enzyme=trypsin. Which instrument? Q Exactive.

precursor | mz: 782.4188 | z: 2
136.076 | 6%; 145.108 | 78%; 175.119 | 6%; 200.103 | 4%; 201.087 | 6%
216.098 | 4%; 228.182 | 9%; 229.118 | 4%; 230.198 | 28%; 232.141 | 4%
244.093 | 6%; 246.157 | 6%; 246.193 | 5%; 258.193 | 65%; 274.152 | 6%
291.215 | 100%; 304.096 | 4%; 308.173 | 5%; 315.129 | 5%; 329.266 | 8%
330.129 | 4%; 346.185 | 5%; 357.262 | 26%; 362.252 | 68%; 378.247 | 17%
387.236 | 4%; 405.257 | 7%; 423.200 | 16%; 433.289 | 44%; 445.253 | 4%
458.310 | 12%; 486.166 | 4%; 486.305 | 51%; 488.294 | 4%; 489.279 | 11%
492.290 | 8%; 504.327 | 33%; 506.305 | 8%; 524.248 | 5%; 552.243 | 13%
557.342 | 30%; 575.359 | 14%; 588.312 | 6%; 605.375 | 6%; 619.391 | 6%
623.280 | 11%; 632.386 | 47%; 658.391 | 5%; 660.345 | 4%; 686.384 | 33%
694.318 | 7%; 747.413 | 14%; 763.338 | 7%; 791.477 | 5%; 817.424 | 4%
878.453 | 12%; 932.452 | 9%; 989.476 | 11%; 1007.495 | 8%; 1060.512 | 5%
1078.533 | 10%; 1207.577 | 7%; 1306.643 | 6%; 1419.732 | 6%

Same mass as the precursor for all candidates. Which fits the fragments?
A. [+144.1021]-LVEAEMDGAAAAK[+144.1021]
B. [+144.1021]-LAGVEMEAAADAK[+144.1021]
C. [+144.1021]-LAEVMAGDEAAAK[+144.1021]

Candidate A: [+144.1021]-LVEAEMDGAAAAK[+144.1021].

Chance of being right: 0.99
Explained peaks: 145.11 -> intact tag | 200.10 -> internal GAA | 201.09 -> internal EA | 229.12 -> internal VE | 230.20 -> a1 | 244.09 -> internal DGA | 258.19 -> b1 | 291.22 -> y1 | 304.10 -> internal MDG | 315.13 -> internal DGAA | 329.27 -> a2 | 330.13 -> internal EAE | 357.26 -> b2 | 362.25 -> y2 | 433.29 -> y3 | 458.31 -> a3 | 486.31 -> b3 | 504.33 -> y4 | 557.34 -> b4 | 575.36 -> y5 | 632.39 -> y6 | 658.39 -> a5 | 686.38 -> b5 | 747.41 -> y7 | 817.42 -> b6 | 878.45 -> y8 | 932.45 -> b7 | 989.48 -> b8 | 1007.50 -> y9 | 1060.51 -> b9 | 1078.53 -> y10 | 1207.58 -> y11 | 1306.64 -> y12